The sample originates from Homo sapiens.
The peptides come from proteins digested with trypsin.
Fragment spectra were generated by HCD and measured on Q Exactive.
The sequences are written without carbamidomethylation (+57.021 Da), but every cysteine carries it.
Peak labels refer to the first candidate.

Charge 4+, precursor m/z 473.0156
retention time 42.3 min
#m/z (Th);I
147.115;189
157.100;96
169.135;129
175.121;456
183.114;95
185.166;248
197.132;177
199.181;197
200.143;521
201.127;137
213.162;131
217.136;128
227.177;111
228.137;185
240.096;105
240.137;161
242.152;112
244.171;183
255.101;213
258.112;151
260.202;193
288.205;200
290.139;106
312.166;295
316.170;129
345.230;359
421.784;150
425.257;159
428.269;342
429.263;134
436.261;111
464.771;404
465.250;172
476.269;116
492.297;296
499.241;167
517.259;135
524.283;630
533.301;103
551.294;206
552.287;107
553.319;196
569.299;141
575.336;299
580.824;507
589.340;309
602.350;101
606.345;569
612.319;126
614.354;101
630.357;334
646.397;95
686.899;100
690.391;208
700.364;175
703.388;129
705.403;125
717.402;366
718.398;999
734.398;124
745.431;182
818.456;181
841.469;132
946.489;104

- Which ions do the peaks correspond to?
  175.121 = y1+, 316.170 = y7+++, 425.257 = y3+, 465.250 = y7-NH3++, 499.241 = b6-H2O+, 524.283 = y8++, 553.319 = y4+, 580.824 = y9++, 612.319 = b7-H2O+, 630.357 = y10++, 686.899 = y11++, 690.391 = y5+, 818.456 = y6+, 946.489 = y7+

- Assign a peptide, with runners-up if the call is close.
  GGSPFAIVITQQHQIHR
Confidence: 0.98
Next best: nothing close